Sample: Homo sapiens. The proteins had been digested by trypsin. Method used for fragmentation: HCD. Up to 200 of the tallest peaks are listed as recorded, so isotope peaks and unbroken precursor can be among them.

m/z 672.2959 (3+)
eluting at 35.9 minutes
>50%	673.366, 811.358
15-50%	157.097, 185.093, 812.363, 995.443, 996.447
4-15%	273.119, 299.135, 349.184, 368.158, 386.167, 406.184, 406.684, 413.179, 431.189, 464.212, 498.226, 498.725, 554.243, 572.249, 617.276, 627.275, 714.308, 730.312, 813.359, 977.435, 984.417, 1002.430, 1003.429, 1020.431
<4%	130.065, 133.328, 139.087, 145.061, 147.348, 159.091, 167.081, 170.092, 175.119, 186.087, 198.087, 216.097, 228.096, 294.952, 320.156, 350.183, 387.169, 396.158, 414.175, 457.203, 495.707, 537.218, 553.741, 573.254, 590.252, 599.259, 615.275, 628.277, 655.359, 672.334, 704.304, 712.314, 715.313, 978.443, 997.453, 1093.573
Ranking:
  GGTTSWGTSGQPSPSYDSSR | 0.90
Mods: none
Chemical formula: C83H123N25O34
Precursor mass error: -0.3 ppm
Matched intensity: 73%
Source protein: Transcription factor 12 (TCF12, Q99081)
Location: 55-74
Organism: Homo sapiens
Observed mass: 2013.866 Da
Residues whose order the peaks leave open: G1-T3, T4-W6, G7-Q11, P12-S13
Labelled peaks: y1+ 175.12, y3+ 349.18, y4+ 464.21, y5+ 627.28, y6+ 714.31, y7+ 811.36, y7++ 406.18, y9+ 995.44, y9++ 498.23, b3+ 216.10, b6+ 590.25, b11+ 1020.43, y9-H2O+ 977.44, y10-NH3++ 553.74, y14-H2O++ 704.30, b3-H2O+ 198.09, b4-H2O+ 299.14, b5-H2O+ 386.17, b6-H2O+ 572.25, b8-H2O+ 730.31, b11-H2O+ 1002.43, internal SG 145.06, internal PS-CO 157.10, internal PS-H2O 167.08, internal PS 185.09, internal GQ 186.09, internal SGQ 273.12, imm. W 159.09, b5-H2O+ isotope 387.17, y7++ isotope 406.68, y9++ isotope 498.73, b6-H2O+ isotope 573.25, y5+ isotope 628.28, y6+ isotope 715.31, y7+ isotope 812.36, y9-H2O+ isotope 978.44, y9+ isotope 996.45, y9+ 2nd isotope 997.45, b11-H2O+ isotope 1003.43